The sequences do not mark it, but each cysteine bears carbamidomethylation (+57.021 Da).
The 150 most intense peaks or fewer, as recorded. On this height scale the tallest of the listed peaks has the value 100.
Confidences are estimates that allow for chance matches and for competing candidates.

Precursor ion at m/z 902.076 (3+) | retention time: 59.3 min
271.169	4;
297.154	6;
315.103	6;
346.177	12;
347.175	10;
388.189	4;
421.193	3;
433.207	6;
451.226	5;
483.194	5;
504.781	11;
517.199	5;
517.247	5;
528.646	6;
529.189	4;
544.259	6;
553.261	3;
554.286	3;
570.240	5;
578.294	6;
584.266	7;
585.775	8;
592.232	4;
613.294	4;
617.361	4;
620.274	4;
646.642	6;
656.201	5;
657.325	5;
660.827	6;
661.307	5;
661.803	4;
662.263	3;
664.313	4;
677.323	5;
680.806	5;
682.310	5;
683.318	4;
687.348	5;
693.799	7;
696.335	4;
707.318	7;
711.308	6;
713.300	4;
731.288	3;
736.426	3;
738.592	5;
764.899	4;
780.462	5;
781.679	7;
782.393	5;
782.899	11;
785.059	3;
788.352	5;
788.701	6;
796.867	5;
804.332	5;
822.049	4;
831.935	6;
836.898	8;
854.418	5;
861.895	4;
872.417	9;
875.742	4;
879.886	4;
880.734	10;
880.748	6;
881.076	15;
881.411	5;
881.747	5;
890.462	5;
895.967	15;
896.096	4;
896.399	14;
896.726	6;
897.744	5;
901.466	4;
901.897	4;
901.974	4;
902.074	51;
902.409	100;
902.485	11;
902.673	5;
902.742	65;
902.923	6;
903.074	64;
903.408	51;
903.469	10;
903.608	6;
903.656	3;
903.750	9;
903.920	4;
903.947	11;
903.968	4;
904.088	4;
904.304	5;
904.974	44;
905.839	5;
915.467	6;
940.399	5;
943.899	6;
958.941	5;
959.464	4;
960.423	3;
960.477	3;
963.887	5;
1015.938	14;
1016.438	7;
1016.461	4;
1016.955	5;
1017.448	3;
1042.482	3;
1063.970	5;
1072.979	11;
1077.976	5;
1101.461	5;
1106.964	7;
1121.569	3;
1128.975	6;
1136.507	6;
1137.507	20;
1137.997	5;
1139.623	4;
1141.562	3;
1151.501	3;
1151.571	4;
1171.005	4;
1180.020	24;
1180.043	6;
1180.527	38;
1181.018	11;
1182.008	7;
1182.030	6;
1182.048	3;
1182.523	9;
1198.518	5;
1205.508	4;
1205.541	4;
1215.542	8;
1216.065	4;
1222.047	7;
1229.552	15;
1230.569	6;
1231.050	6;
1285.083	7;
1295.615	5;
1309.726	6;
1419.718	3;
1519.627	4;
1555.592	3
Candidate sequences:
1) M(ox)VVSQIDGHMSGQMVEHLMNSVMK [high, 90%]
Molecular formula: C111H186N32O36S5 | Share of listed intensity explained: 35% | Cleavages seen: 7 of 23 | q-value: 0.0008 | Precursor neutral mass: 2703.206 Da | Order taken from the database: M1-V2, Q5-I6, D7-Q13, M14-E16, H17-M19, N20-K24
Fragment matches:
- p+++ 13C, 902.409
- p+++ 13C2, 902.742
- p+++ 13C3, 903.074
- p+++, 902.074
- y22++, 1229.552
- p-CH4SO+++ 13C, 881.076
- y18++, 1015.938
- p-NH3+++, 896.399
- b3+, 346.177
- y10-NH3++, 585.775
- y18++ 13C, 1016.438
- b13++, 693.799
- p-NH3+++ 13C, 896.726
- y21++, 1180.043
- b4+, 433.207
- y5+, 578.294
- p-CH4SO+++, 880.748
- y20++, 1136.507
- b6-NH3+, 657.325
- p-CH4SO+++ 13C3, 881.747
- b8-CH4SO+, 782.393
- b19++, 1063.970
- p-CH4SO+++ 13C2, 881.411
- y8+, 959.464
- p-H2O+++, 896.096
- y21-H2O++, 1171.005
- b22-NH3++, 1205.541

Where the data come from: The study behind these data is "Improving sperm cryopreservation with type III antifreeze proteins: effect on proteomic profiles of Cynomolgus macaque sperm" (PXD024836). Experimental condition: organism: Macaca fascicularis; material: sperm. The peptides result from digestion with trypsin. Acquisition was done on timsTOF Pro.